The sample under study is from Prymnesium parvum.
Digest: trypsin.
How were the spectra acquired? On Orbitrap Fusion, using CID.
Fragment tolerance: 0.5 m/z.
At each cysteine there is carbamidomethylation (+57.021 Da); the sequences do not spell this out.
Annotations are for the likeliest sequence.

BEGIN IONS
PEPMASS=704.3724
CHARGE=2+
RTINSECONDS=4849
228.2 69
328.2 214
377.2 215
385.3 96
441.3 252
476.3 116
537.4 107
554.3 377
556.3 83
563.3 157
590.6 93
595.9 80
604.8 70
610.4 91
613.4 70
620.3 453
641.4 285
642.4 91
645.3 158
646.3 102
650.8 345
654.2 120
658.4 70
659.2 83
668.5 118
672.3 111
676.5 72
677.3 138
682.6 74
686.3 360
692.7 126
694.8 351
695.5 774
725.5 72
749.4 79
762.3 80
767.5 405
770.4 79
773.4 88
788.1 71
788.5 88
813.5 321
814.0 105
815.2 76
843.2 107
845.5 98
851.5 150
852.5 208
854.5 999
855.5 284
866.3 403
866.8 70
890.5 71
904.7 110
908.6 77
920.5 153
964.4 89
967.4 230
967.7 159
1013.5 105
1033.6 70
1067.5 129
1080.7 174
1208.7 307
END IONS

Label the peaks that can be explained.
y3	377.2
y4	476.3
y5	563.3
y6	620.3
y7	767.5
y8	854.5
y10	1080.7
y11	1208.7
y11 2+	604.8
b3	328.2
b4	441.3
b5	554.3
b6	641.4
b7	788.5
b8	845.5
y7-H2O	749.4
y11-H2O 2+	595.9
b5-NH3	537.4
b7-H2O	770.4
b10-H2O	1013.5
a6	613.4
parent-H2O 2+	695.5
b6 isotope	642.4
y8 isotope	855.5

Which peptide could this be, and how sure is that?
AQQLISFGSVTEK (99%)

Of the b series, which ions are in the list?
b3, b4, b5, b6, b7 and b8.

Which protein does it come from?
N-acetyltransferase domain-containing protein (AB1Y20_007176, A0AB34ITS3), residues 20 to 32 (shared; other genes: 1).

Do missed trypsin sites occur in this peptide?
There are none.